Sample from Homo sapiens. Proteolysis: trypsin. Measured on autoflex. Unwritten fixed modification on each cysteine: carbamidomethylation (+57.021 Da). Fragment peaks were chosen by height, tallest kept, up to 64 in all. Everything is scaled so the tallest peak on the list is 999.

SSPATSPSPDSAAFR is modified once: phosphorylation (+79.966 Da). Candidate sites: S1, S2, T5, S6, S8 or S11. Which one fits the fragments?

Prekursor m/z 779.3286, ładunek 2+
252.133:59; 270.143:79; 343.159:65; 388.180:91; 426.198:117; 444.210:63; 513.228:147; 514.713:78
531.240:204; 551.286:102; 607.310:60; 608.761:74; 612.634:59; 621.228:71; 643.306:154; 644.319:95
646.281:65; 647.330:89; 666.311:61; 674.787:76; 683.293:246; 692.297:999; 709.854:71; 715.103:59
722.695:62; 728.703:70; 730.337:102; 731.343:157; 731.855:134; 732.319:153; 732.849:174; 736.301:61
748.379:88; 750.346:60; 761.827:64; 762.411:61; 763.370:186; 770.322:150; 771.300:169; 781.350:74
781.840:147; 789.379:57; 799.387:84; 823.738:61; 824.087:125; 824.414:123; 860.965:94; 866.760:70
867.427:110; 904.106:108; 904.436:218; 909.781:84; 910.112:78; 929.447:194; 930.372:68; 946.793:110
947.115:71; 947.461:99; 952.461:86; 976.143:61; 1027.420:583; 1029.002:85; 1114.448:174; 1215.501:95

S8 is the modified position, so the peptide reads SSPATSPS[+79.9663]PDSAAFR. When tested against b6 at 531.240, y8 at 930.372 and y9 at 1027.420, the placement at S8 holds and the placement at S6 does not. A modification at S8 accounts for b6 at 531.240, y9 at 1027.420 and y10 at 1114.448, whereas one at T5 does not. What is seen for y5 at 551.286, y6 at 666.311 and y7 at 763.370 fits S8 and does not fit S11.

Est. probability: 0.99
Fragment assignments:
- 252.13: internal PAT-H2O
- 270.14: internal PAT
- 343.16: b4
- 426.20: b5-H2O
- 444.21: b5
- 513.23: b6-H2O
- 531.24: b6
- 551.29: y5
- 621.23: internal PATSPS[+79.9663]
- 643.31: y13-H3PO4^2
- 666.31: y6
- 683.29: y13-H2O^2
- 692.30: y13^2
- 730.34: parent-H3PO4^2
- 763.37: y7
- 770.32: parent-H2O^2
- 929.45: y9-H3PO4
- 930.37: y8
- 1027.42: y9
- 1114.45: y10
- 1215.50: y11